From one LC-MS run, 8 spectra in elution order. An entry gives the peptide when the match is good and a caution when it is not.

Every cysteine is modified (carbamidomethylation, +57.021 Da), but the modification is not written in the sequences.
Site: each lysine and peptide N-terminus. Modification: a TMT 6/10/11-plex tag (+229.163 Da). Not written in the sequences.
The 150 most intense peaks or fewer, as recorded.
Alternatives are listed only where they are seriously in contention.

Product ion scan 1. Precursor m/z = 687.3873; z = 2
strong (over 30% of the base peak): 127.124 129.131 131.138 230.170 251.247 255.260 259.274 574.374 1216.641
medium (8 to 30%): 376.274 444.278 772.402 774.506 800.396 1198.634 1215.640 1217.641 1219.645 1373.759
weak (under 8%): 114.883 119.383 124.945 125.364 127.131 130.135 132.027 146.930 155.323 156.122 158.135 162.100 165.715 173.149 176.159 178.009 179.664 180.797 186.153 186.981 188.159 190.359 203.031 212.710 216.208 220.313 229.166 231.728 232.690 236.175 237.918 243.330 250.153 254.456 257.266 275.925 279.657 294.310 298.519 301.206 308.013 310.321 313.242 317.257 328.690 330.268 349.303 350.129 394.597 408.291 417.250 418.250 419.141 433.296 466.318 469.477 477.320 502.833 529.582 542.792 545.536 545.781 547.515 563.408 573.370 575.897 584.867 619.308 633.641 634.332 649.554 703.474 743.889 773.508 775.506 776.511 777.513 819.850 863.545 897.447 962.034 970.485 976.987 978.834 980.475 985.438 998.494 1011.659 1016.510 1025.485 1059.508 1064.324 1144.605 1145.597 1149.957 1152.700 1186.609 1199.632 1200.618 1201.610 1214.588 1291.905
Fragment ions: no ion series assigned
ID: none found

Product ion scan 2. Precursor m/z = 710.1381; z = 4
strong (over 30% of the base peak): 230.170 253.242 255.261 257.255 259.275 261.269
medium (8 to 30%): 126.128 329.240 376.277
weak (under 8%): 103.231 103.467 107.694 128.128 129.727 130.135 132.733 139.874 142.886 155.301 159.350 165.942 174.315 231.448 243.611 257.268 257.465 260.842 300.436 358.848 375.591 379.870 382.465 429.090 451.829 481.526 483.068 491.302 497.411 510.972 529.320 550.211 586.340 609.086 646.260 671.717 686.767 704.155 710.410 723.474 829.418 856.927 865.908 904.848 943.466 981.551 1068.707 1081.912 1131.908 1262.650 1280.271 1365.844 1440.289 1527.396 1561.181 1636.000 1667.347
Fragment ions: y1 +K = 376.277, y2 +D = 491.302, b1 +V = 329.240, b3 +AE = 529.320, b4 +G = 586.340, b6 +NE = 829.418, b7 +N = 943.466, whole tag = 230.170, reporter = 126.128, reporter = 128.128, reporter = 130.135
ID: VAEGNENKEETSDQKDK
Reliability: good
Other contenders: nothing close

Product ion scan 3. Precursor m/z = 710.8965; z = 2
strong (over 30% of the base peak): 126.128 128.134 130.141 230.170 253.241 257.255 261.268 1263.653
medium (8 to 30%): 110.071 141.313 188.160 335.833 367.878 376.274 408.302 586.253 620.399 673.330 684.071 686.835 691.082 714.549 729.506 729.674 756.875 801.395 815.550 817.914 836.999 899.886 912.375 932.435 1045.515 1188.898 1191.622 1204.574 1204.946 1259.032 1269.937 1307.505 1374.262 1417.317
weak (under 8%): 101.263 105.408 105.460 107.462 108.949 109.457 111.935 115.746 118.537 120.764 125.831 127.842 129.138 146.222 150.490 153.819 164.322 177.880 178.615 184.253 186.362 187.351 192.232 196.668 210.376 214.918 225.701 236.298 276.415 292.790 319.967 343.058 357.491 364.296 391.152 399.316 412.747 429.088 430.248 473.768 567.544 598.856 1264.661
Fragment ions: y1 +K = 376.274, y3 +MI = 620.399, b2 +AE = 430.248, b4 +NE = 673.330, b5 +Q = 801.395, b6 +M = 932.435, b7 +I = 1045.515, whole tag = 230.170, reporter = 126.128, reporter = 128.134, reporter = 129.138, reporter = 130.141
ID: AENEQMIK
Reliability: speculative
Other contenders: AENEQMLK - speculative

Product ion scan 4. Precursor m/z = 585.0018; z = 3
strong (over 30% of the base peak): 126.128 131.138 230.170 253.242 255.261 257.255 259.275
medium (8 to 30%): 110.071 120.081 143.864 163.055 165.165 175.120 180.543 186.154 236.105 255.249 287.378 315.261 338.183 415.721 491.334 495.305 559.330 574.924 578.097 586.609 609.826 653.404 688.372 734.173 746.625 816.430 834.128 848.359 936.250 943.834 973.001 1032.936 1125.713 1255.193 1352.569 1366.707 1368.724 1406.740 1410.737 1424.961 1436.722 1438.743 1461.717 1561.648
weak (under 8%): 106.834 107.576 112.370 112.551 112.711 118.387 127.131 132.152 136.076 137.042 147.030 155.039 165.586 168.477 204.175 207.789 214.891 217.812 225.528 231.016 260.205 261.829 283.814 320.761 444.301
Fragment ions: y1 +R = 175.120, y2 +Y = 338.183, y9 = 1410.737, b2 +IT = 444.301, b3 +D = 559.330, b4 +E = 688.372, b5 +Q = 816.430, a1 = 315.261, Imm-Y = 136.076, whole tag = 230.170, reporter = 126.128, reporter = 127.131, reporter = 131.138
ID: ITDEQLKEYR
Reliability: good
Other contenders: nothing close

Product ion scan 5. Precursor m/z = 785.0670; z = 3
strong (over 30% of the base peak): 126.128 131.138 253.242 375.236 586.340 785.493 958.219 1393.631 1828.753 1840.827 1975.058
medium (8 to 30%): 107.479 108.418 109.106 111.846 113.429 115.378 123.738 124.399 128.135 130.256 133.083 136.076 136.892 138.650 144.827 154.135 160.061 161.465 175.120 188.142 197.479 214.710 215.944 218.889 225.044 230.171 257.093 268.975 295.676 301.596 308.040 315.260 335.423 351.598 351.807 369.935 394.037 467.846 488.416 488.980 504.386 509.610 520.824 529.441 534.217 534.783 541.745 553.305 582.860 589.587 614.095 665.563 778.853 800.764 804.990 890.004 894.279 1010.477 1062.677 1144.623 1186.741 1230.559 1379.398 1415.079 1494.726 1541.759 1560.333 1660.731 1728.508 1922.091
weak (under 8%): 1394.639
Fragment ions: y1 +R = 175.120, y3 +SL = 375.236, y8 = 1010.477, y12 = 1541.759, b4 = 586.340, a1 = 315.260, Imm-Y = 136.076, whole tag = 230.171, reporter = 126.128, reporter = 128.135, reporter = 131.138
ID: IAGDPERVFELEDYDSLR
Reliability: tentative
Other contenders: nothing close

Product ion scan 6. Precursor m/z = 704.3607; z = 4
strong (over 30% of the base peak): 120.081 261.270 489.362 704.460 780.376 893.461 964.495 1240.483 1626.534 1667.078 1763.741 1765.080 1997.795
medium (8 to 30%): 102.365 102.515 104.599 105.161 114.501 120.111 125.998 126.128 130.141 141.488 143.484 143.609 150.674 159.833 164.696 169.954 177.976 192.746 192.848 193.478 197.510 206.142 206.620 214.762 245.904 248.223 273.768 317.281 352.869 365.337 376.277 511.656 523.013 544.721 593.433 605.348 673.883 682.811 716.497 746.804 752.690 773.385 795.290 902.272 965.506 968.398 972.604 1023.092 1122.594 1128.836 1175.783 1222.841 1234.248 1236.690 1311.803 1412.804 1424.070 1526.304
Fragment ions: y1 +K = 376.277, y2 +I = 489.362, b6 = 780.376, b7 +L = 893.461, b8 +A = 964.495, Imm-F = 120.081, reporter = 126.128, reporter = 130.141, b8 M+1 = 965.506
ID: GYDSAGLAFEGSEIDQNDNLIK
Reliability: good
Other contenders: nothing close

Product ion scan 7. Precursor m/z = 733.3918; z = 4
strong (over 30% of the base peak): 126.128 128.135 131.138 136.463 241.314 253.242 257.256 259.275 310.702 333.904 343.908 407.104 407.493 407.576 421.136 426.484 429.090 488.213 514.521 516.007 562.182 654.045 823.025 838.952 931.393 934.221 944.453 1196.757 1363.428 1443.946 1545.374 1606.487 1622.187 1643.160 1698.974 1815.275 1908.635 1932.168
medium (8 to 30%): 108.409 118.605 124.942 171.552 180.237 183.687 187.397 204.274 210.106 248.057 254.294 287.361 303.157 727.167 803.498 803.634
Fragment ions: no ion series assigned
ID: not identified

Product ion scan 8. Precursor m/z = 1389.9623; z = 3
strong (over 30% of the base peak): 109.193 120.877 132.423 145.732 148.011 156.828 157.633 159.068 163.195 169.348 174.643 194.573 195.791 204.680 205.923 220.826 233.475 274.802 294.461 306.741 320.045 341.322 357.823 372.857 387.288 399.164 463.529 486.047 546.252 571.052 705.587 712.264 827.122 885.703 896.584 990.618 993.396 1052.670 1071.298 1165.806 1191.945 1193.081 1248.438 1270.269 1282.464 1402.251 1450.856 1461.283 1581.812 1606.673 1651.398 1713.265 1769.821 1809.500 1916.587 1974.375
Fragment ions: no ion series assigned
ID: none found

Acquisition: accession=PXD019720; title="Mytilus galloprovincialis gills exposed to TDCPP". Sample origin: Mytilus galloprovincialis. The proteins underwent trypsin digestion. Analysis was carried out on LTQ Orbitrap Elite.